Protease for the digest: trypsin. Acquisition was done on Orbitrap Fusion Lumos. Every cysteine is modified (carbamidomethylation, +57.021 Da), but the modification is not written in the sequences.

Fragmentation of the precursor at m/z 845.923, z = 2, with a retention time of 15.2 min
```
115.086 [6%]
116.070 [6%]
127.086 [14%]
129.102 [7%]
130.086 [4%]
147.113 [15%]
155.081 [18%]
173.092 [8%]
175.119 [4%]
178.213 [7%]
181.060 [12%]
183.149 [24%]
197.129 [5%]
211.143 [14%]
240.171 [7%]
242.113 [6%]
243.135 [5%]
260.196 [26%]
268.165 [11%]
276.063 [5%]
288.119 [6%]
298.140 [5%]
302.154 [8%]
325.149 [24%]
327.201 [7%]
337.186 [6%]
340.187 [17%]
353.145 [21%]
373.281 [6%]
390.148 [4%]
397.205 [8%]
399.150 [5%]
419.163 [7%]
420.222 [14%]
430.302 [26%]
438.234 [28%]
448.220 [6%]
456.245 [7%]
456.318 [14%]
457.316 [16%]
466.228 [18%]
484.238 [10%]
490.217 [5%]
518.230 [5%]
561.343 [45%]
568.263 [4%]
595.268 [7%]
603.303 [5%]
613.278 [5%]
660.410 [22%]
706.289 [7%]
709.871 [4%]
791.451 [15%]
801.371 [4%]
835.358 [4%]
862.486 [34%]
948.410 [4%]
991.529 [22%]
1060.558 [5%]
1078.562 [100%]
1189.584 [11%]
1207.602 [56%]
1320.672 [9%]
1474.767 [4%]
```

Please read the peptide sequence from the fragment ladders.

The precursor appears at m/z 845.923 with charge 2+; its neutral mass is 1689.831 Da.

y ladder from the C-terminus, baseline water + proton = 19.018:
y1 147.113: +128.095 = K
y2 260.196: +113.083 = L/I
y3 373.281: +113.085 = L/I
y4 430.302: +57.021 = G
y5 561.343: +131.041 = M
y6 660.410: +99.067 = V
y7 791.451: +131.041 = M
y8 862.486: +71.035 = A
y9 991.529: +129.043 = E
y10 1078.562: +87.033 = S
y11 1207.602: +129.040 = E
y? 1474.767: +267.165 = a gap of unknown composition
From the final y ion to the whole peptide (MH+): 216.07 = possibly D + T, or E + S (order not shown)

b-ion ladder, read starting at the N-terminus, from a single proton (1.007):
b? 484.238: +483.231 = a gap of unknown composition
b? 613.278: +129.040 = E

Together the steps give [216.07][267.165]ESEAMVMGLLK, with each open stretch written as its mass. L = Leu or Ile.

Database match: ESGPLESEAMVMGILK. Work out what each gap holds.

216.07 Da is ES, whose residues add up to 216.075.
267.165 Da is GPL, whose residues add up to 267.158.
Its calculated mass is 1689.832 Da, and the precursor gives 1689.831.

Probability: 99%
Peak identities: 147.113 y1; 260.196 y2; 373.281 y3; 430.302 y4; 561.343 y5; 660.410 y6; 791.451 y7; 862.486 y8; 991.529 y9; 1078.562 y10; 1207.602 y11; 1474.767 y14; 484.238 b5; 613.278 b6; 129.102 y1-H2O; 130.086 y1-NH3; 1060.558 y10-H2O; 1189.584 y11-H2O; 353.145 b4-H2O; 466.228 b5-H2O; 595.268 b6-H2O; 456.245 a5; 127.086 internal-GP-CO; 155.081 internal-GP; 183.149 internal-PL-CO; 211.143 internal-PL; 242.113 internal-SGP; 243.135 internal-LE; 268.165 internal-GPL; 288.119 internal-SEA; 302.154 internal-AMV; 340.187 internal-PLE; 397.205 internal-GPLE